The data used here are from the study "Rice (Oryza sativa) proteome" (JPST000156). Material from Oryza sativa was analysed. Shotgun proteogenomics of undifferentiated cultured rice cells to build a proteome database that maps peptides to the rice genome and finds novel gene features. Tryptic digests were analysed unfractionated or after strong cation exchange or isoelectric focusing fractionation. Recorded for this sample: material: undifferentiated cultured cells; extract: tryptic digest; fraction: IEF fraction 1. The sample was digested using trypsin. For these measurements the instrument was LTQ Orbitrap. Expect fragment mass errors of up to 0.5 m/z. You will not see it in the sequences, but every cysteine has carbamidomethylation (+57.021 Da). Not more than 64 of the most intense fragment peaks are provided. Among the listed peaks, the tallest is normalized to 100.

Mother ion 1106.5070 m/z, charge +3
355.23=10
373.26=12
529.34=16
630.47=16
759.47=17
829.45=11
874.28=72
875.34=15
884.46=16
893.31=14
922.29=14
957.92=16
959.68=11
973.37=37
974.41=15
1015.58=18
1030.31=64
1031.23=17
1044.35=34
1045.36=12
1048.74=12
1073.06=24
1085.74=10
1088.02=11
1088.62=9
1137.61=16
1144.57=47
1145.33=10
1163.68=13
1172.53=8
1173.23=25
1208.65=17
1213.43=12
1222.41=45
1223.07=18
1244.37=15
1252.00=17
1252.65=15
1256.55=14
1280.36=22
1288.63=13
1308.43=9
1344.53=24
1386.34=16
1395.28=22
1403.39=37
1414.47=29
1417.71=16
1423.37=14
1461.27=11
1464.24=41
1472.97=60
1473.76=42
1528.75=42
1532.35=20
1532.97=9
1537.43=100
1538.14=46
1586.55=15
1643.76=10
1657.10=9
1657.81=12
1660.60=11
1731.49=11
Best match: APDLSSMLSKPEASTAAQEDDEAVDETGVEPK, probability 99%
Modifications: none
Monoisotopic mass: 3316.5140 Da
Precursor mass error: -4.5 ppm
Intensity explained: 74%
Backbone bonds with an ion: 23 of 31
Residues whose order the peaks leave open: A1-L4, S6-M7, P11-E12, A13-S14, T15-A16, P31-K32
Fragment ions:
355.23=10 none
373.26=12 y3+
529.34=16 y5+
630.47=16 none
759.47=17 none
829.45=11 b17++
874.28=72 y8+
875.34=15 y8+ isotope
884.46=16 none
893.31=14 none
922.29=14 none
957.92=16 b19++
959.68=11 none
973.37=37 y9+
974.41=15 y9+ isotope
1015.58=18 b20++
1030.31=64 b10+
1031.23=17 none
1044.35=34 y10+
1045.36=12 y10+ isotope
1048.74=12 none
1073.06=24 b21++
1085.74=10 none
1088.02=11 none
1088.62=9 none
1137.61=16 b22++
1144.57=47 y22++
1145.33=10 none
1163.68=13 none
1172.53=8 none
1173.23=25 y11+ or b23++
1208.65=17 y23++
1213.43=12 b24-H2O++
1222.41=45 b24++
1223.07=18 none
1244.37=15 none
1252.00=17 y24++
1252.65=15 none
1256.55=14 b12+
1280.36=22 b25++
1288.63=13 y12+
1308.43=9 y25++
1344.53=24 b26++
1386.34=16 none
1395.28=22 b27++
1403.39=37 y13+
1414.47=29 b14+
1417.71=16 y27++
1423.37=14 b28++
1461.27=11 y28++
1464.24=41 b29-H2O++
1472.97=60 b29++
1473.76=42 none
1528.75=42 b30-H2O++
1532.35=20 y14+
1532.97=9 none
1537.43=100 b30++
1538.14=46 none
1586.55=15 b16+
1643.76=10 none
1657.10=9 none
1657.81=12 b17+
1660.60=11 y15+
1731.49=11 y16+